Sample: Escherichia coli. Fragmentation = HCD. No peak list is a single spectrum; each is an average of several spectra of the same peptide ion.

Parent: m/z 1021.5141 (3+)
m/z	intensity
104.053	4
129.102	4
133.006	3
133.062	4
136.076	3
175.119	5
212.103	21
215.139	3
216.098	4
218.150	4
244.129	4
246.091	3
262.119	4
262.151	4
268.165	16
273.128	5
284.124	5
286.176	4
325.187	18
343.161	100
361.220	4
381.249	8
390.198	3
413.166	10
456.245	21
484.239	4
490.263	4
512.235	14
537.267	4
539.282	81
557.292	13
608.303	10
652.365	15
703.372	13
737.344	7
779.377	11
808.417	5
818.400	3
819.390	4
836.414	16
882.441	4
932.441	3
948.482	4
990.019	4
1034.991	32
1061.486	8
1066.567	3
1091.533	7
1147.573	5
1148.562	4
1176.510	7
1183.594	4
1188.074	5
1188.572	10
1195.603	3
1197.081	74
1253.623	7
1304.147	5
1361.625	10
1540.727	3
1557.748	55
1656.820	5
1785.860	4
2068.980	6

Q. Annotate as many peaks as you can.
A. 175.119: y1 +R, 262.151: y2 +S, 361.220: y3 +V, 490.263: y4 +E, 703.372: y6 +NV, 818.400: y7 +D, 932.441: y8 +N, 1061.486: y9 +E, 1176.510: y10 +D, 1361.625: y12 +GK, 1557.748: y14 +PV, 779.377: y14++, 1656.820: y15 +V, 1785.860: y16 +E, 2068.980: y19 +PAD, 1034.991: y19++, 1091.533: y20++ +L, 1148.562: y21++ +N, 1197.081: y22++ +P, 1253.623: y23++ +I, 1304.147: y24++ +T, 343.161: b3 +[Carbamyl]-DIA, 456.245: b4 +L, 557.292: b5 +T, 1540.727: y14-NH3, 1188.074: y22-H2O++, 1188.572: y22-NH3++, 539.282: b5-H2O, 652.365: b6-H2O, 244.129: a2, 212.103: internal-PN, 215.139: internal-LT, 268.165: internal-ALT-H2O, 284.124: internal-PAD, 286.176: internal-ALT, 325.187: internal-IPN, 413.166: internal-PADE, 512.235: internal-PADEV, 608.303: internal-PNLPAD

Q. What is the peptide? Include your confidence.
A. [Carbamyl]-DIALTIPNLPADEVPVGKDENDNVEVSR [99%]

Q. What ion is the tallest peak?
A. The ion observed at m/z 343.161 is b3. It represents the first 3 residues (DIA), charge 1+.

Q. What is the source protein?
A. Serine--tRNA ligase (serS, P0A8L1), residues 98 to 125.